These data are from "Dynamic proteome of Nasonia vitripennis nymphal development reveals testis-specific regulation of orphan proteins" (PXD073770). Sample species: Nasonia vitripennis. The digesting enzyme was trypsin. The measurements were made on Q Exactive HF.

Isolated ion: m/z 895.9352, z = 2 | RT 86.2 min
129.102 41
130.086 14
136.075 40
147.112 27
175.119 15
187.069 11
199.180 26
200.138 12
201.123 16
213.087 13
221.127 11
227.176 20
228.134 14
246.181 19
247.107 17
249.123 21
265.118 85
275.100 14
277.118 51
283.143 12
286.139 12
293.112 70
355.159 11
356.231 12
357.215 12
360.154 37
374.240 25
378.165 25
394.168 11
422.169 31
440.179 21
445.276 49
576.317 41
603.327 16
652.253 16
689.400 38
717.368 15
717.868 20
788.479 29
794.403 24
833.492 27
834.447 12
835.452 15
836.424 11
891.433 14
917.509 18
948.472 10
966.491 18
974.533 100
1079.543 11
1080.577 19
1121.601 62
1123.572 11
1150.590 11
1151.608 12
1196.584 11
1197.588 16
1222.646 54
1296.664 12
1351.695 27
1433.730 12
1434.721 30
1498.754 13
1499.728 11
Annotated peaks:
129.102 → y1-H2O
130.086 → y1-NH3
136.075 → Imm-Y
147.112 → y1
187.069 → GE internal
200.138 → QV-CO internal
221.127 → TF-CO internal
228.134 → QV internal
246.181 → y2
249.123 → TF internal
265.118 → a2
275.100 → b2-H2O
277.118 → FE internal
286.139 → GEV internal
293.112 → b2
356.231 → y3-H2O
357.215 → y3-NH3
360.154 → FET-H2O internal
374.240 → y3
378.165 → FET internal
422.169 → b3-H2O
440.179 → b3
445.276 → y4
576.317 → y5
689.400 → y6
917.509 → y8
974.533 → y9
1121.601 → y10
1222.646 → y11
1351.695 → y12
1498.754 → y13
Plausible peptides:
- EYFETFGEVLMAQVK	99%
Modified residues: none
Theoretical neutral mass: 1789.8597 Da
Explained intensity: 66%
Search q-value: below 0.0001
Order taken from the database: E1-Y2, E8-V9